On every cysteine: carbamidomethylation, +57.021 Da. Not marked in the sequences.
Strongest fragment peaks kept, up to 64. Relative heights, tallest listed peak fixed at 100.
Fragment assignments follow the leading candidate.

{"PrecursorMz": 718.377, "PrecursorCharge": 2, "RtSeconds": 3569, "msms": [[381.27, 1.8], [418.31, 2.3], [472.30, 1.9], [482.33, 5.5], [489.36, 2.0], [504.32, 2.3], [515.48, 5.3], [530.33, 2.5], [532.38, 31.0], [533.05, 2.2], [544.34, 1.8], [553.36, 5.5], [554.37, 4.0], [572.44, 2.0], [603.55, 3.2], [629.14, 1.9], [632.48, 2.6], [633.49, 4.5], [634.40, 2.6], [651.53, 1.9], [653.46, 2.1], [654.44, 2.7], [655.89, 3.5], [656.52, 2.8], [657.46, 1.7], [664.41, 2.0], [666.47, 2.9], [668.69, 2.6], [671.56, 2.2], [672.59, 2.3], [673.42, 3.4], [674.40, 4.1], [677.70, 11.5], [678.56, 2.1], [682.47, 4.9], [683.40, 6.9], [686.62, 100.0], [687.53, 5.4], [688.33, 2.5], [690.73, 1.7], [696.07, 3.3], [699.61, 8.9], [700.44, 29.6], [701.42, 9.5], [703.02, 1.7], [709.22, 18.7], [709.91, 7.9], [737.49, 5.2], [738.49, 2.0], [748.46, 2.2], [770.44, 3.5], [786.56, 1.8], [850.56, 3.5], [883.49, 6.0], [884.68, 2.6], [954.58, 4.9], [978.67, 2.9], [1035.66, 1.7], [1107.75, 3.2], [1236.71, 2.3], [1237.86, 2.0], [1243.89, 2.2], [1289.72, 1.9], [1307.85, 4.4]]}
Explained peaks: 381.27: y3; 482.33: y4; 553.36: y5; 654.44: y12 2+; 666.47: y6; 682.47: b6-NH3; 699.61: b6; 709.22: parent-H2O 2+; 737.49: y7; 738.49: y7 M+1; 770.44: b7; 850.56: y8; 883.49: b8; 884.68: b8 M+1; 954.58: b9; 978.67: y9; 1107.75: y10; 1236.71: y11; 1237.86: y11 M+1; 1307.85: y12
Shortlist: {"KAEEQLALATSM(+15.99)K": 0.99}
Matched intensity: 24% | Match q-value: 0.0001 | Source protein: Neutrophil cytosol factor 2 (NCF2, P19878) | Residues: 139-151 | Organism: Homo sapiens

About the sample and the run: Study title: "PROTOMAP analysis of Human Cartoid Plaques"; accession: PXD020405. The material is from Homo sapiens. The sample: material: carotid atherosclerotic plaque tissue; clinical group: carotid atherosclerosis; method: SDS-PAGE in-gel tryptic digest, label-free LC-MS/MS; fraction: gel band 9. Protease for the digest: trypsin. Fragmentation mode: CID. MS2 resolution: low (0.5 m/z tolerance).